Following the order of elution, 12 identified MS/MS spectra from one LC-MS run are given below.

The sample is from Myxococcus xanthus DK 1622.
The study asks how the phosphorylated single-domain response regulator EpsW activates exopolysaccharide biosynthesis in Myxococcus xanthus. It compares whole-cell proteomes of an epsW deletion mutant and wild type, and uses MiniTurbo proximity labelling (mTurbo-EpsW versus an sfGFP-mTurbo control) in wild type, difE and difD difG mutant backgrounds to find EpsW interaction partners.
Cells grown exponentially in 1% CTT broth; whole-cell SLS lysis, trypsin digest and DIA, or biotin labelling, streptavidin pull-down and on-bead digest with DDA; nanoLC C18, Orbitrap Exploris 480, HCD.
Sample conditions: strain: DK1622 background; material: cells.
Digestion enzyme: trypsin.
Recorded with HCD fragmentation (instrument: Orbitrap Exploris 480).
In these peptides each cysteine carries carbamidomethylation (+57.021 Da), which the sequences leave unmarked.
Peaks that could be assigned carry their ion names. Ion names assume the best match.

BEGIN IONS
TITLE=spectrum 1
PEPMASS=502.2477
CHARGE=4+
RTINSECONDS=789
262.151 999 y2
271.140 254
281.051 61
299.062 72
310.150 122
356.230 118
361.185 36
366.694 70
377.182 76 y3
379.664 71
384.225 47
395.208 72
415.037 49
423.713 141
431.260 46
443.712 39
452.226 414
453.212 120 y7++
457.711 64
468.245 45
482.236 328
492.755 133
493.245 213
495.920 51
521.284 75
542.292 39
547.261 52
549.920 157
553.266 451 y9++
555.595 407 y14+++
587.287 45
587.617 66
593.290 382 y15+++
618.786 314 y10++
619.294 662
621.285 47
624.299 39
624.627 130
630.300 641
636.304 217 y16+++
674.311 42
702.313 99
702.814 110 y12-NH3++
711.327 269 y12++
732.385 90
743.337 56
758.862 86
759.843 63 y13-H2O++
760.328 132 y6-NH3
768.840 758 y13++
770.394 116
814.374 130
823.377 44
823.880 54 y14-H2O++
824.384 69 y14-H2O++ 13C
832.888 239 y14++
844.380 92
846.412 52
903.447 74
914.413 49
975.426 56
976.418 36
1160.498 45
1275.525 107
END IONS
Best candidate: VEIKDGQMTVQREDDSR, 0.99
Source protein: Large ribosomal subunit protein uL6 (rplF, Q1D760)

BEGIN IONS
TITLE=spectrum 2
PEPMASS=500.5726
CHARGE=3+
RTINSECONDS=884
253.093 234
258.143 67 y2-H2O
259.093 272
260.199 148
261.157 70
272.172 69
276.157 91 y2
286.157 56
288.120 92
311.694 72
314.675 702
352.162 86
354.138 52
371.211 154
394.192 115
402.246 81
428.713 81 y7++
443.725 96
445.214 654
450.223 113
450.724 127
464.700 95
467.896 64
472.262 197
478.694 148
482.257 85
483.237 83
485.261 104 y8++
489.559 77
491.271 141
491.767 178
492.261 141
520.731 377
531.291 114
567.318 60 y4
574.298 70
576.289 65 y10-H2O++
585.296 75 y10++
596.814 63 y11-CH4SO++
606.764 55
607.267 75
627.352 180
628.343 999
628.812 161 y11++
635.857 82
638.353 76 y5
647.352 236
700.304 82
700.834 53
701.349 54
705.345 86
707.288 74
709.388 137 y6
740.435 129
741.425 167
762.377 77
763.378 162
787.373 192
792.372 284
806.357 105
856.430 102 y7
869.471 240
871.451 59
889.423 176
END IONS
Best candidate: NESEALM[+15.9949]AAYKEK, 0.90
Source protein: Elongation factor G 1 (fusA1, Q1D9P5)

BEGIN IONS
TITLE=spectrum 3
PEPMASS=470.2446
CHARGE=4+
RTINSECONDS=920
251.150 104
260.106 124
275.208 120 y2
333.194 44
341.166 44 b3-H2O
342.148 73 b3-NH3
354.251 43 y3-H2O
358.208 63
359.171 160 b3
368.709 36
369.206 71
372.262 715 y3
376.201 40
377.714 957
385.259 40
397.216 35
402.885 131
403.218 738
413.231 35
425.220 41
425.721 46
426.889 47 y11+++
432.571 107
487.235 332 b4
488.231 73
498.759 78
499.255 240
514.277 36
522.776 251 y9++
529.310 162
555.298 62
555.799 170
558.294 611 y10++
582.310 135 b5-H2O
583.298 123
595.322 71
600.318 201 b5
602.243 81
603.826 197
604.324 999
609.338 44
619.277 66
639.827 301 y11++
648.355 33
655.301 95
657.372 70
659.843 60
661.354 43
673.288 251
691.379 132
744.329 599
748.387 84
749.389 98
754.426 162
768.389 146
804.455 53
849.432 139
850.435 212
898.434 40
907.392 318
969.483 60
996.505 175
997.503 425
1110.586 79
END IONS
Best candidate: QVMQIYAATNRDDPKK, 0.90
Source protein: ATP synthase subunit alpha (atpA, Q1CWT2)
Another precursor seems to contribute: AEPLFTSEEQKK/3 at m/z 469.58, with y5 661.354, y6 748.387, y7 849.432, y8 996.505

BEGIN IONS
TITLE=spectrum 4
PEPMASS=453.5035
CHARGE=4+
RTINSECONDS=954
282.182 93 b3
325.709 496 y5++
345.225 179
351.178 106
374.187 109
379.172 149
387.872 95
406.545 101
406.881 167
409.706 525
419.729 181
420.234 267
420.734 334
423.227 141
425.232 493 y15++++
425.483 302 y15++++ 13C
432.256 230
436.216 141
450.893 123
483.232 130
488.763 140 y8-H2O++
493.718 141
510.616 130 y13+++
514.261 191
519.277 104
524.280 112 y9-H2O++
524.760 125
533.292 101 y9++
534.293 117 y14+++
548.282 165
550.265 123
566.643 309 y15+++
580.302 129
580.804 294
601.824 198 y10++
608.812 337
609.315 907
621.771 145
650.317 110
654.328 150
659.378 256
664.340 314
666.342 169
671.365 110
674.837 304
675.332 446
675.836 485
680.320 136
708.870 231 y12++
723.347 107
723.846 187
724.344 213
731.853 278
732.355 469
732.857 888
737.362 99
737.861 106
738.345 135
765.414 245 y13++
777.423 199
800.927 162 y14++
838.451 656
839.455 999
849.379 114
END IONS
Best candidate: IPAIVDHATQDHRPLK, 0.90
Source protein: Glutathione S-transferase domain protein (MXAN_0864, Q1DDZ8)

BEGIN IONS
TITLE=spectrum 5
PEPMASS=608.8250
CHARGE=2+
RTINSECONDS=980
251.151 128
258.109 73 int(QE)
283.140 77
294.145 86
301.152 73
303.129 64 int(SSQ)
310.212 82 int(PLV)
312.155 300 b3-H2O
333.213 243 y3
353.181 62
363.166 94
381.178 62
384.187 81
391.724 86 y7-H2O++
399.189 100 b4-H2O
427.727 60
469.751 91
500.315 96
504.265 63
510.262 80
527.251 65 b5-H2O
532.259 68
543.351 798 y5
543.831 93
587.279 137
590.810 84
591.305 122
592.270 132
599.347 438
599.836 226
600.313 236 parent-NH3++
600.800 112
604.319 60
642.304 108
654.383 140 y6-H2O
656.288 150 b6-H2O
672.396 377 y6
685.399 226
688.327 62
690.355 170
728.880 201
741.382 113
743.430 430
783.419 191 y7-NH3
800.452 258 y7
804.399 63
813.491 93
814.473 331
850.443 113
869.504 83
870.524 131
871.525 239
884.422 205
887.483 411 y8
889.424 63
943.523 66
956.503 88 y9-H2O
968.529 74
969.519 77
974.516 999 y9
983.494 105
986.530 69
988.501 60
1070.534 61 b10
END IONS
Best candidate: ELSSQEPLVSK, 0.99
Source protein: YicC family protein (MXAN_4706, Q1D3A5)

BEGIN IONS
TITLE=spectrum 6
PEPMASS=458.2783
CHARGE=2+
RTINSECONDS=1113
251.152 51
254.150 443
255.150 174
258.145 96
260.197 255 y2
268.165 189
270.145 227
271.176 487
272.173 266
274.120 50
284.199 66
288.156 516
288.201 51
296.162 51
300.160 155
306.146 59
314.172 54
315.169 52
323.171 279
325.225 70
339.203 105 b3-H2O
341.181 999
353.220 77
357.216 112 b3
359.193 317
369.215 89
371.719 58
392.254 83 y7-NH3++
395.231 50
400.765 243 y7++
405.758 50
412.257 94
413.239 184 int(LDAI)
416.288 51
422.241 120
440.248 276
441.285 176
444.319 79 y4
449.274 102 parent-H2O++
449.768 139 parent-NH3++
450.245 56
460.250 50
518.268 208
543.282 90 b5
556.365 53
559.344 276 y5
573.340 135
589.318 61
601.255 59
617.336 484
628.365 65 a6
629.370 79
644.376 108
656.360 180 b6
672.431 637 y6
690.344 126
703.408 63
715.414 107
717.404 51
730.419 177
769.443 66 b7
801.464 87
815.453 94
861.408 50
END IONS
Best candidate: DKLDAIIK, 0.99
Source protein: Malate dehydrogenase (mdh, Q6ZZC6)

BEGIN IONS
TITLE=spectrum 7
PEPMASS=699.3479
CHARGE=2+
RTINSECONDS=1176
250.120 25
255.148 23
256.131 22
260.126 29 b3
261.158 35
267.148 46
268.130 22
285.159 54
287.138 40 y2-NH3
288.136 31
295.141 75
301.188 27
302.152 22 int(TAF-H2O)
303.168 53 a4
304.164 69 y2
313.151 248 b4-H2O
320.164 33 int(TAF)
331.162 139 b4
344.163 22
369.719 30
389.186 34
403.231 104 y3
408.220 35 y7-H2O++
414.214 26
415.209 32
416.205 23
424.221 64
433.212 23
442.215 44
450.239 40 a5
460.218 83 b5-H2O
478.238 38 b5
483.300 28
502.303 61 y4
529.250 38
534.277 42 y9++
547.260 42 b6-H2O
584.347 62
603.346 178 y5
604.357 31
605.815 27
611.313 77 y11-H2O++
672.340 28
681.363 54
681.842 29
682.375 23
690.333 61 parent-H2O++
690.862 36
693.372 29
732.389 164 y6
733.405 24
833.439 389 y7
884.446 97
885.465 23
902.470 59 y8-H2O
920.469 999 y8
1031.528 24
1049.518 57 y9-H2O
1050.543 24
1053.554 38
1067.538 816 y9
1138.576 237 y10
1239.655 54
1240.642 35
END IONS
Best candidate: GTTAFSTETVVER, 0.99
Source protein: Periplasmic glucans biosynthesis protein MdoG (mdoG, Q1D9R8)

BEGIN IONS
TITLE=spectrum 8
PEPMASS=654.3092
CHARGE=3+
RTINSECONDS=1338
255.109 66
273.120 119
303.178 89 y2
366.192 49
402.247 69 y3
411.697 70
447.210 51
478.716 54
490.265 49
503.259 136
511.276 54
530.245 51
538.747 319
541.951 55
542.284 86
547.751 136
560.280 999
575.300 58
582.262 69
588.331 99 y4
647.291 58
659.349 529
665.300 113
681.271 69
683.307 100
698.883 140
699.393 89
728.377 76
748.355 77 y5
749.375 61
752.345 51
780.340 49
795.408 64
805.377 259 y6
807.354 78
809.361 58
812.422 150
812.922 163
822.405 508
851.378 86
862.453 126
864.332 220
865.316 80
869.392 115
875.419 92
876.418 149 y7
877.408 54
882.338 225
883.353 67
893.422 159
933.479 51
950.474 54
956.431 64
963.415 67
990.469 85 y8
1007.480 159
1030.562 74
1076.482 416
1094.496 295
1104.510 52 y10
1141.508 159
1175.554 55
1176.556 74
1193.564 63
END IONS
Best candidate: LLEAAQACGGNAGCWVQR, 0.90
Source protein: PBS lyase HEAT-like repeat protein (MXAN_1397, Q1DCG9)
Another precursor seems to contribute: NAHSATTWSGQYVGGAEAR/3 at m/z 654.97, with y5 503.259, y6 560.280, b6 582.262, y7 659.349, b8 869.392, y9 950.474, b9 956.431, b11 1141.508

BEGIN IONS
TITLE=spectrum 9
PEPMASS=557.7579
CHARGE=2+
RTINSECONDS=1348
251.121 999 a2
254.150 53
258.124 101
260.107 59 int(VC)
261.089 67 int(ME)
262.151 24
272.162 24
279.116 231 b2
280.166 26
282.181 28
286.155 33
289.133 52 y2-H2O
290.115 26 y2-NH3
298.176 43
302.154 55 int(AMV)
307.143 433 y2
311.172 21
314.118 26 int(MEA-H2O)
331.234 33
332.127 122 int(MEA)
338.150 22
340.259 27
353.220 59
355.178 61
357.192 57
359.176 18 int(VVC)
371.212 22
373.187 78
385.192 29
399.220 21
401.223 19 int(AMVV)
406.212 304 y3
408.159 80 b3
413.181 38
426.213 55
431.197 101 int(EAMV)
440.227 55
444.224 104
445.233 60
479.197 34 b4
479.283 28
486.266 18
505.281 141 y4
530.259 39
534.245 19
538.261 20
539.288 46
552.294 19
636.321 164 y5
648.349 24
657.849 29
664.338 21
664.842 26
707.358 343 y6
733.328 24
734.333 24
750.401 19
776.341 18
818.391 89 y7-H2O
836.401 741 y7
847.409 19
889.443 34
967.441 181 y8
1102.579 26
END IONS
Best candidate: FMEAMVVCK, 0.99
Source protein: Tetratricopeptide repeat protein (MXAN_5319, Q1D1K3)

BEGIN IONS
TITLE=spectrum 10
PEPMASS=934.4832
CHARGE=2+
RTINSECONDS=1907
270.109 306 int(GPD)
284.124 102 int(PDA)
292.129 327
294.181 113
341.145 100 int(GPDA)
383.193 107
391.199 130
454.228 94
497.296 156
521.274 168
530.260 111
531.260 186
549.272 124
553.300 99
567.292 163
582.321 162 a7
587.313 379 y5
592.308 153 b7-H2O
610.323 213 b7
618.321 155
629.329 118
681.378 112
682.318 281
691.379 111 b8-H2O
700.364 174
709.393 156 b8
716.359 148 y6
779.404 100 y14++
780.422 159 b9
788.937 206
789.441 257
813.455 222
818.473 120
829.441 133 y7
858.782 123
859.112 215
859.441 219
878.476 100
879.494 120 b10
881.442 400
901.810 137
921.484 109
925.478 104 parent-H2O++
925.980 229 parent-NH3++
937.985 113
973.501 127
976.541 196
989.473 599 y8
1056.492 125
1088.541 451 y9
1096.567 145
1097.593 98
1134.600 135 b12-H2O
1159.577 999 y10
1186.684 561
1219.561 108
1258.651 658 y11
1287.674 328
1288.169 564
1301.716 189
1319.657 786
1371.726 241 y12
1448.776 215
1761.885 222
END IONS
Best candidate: GVGPDALVAVCLEPSVER, 0.99
Source protein: Phenolphthiocerol/phthiocerol polyketide synthase subunit E (MXAN_4001, Q1D592)

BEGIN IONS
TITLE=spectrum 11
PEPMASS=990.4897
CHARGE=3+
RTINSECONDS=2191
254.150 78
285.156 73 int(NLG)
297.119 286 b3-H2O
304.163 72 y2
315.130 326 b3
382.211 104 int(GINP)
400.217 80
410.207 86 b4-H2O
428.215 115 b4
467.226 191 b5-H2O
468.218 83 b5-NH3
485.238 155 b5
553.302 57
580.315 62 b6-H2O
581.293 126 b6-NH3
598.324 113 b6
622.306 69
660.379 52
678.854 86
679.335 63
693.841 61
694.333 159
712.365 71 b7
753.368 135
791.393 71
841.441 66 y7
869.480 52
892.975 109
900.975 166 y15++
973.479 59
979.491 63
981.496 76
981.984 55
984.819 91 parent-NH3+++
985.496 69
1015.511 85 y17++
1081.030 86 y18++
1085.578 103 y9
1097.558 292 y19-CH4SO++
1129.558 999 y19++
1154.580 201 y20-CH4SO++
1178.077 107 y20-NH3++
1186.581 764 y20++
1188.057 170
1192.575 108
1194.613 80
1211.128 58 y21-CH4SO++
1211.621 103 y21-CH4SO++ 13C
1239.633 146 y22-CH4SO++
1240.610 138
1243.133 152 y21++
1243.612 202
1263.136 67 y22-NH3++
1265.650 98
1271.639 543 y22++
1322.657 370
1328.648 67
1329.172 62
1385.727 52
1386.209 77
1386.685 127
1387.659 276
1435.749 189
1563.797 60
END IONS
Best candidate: EANLGINPMNDGEM[+15.9949]IRLPFPPLTEER, 0.85
Source protein: Ribosome-recycling factor (frr, Q1D1I2)

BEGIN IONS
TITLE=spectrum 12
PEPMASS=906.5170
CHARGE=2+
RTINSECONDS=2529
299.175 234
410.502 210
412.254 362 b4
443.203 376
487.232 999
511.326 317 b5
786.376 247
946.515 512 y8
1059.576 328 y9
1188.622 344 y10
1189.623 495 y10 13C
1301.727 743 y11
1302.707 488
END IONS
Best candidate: VLAQVLEIVDQCIALK, 0.90
Source protein: Aminopeptidase (MXAN_7158, Q1CWF2)